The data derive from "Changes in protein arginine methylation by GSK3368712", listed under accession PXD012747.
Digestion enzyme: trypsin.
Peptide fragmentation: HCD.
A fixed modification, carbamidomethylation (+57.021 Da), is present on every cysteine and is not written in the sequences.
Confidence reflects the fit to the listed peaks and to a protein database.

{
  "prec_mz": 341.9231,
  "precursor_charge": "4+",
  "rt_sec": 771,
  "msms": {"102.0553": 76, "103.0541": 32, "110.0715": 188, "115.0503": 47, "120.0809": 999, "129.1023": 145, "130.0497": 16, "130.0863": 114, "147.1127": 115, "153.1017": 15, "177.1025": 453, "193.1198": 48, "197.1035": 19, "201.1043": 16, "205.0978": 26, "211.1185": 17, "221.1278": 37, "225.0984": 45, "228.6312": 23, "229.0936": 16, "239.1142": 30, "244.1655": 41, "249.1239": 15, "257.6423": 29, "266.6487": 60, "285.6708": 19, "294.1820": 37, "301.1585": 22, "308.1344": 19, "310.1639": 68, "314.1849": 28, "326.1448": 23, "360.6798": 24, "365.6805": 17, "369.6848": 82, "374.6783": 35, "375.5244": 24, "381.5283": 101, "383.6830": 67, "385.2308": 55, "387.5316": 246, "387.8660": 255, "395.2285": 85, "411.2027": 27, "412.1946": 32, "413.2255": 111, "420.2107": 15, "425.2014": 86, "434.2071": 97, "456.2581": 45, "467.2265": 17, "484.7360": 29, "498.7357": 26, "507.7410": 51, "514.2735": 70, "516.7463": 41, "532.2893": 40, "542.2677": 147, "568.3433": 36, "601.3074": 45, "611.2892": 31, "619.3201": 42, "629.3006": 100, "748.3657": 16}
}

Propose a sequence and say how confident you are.
GFGR(me)GGAESHTFK 0.99

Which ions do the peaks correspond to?
120.08 Imm-F | 177.10 a2 | 387.87 y11+++ 13C | 387.53 y11+++ | 110.07 Imm-H | 129.10 y1-H2O | 147.11 y1 | 130.09 y1-NH3 | 395.23 y3 | 102.06 Imm-E | 514.27 y4-H2O | 310.16 y5++ | 266.65 y4++ | 115.05 internal GG | 225.10 internal SH | 601.31 y5-H2O | 619.32 y5 | 532.29 y4 | 221.13 internal TF-CO | 294.18 y2 | 239.11 internal HT | 257.64 y4-H2O++ | 205.10 b2 | 326.14 internal SHT | 301.16 y5-H2O++ | 197.10 internal SH-CO | 308.13 internal SHT-H2O | 467.23 y9++ | 365.68 y6-H2O++ | 211.12 internal HT-CO | 748.37 y6 | 249.12 internal TF

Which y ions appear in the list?
y1, y2, y3, y4, y5, y6, y9 and y11.